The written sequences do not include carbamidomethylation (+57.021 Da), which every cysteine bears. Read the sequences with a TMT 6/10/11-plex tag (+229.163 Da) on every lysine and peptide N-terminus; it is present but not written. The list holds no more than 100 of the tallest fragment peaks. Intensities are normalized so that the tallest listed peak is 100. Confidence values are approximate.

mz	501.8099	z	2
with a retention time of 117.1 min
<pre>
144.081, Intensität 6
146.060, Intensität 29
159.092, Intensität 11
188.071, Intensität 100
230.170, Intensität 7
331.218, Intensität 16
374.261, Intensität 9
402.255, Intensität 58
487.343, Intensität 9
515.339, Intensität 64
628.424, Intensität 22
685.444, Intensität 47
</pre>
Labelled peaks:
ion	m/z
b1	331.218
b2	402.255
b3	515.339
b4	628.424
b5	685.444
a2	374.261
a3	487.343
imm. W	159.092
intact tag	230.170
Candidate: TAILGLW
Estimated probability: 99%
Modified residues: only the fixed ones
Chemical formula: C46[13C]4H80N9[15N]O11
Precursor error: -6.0 ppm
Share of listed intensity explained: 64%
Bond coverage: 5 of 6
Observed mass: 1001.605 Da
Specificity: one end was not made by the enzyme
Stretches of unproven order: L6-W7

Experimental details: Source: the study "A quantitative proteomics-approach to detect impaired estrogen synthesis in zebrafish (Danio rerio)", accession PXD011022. The specimen is from Danio rerio. Tissue homogenized in urea/thiourea/CHAPS/TEAB; TCEP reduction, iodoacetamide alkylation, overnight trypsin digestion; TMT-6plex labelling and pooling; nanoLC gradient 5–95% acetonitrile, data-dependent acquisition on Q Exactive. Conditions of this sample: material: liver; time: 21 days exposure. Digested with trypsin. Spectrometer: Q Exactive.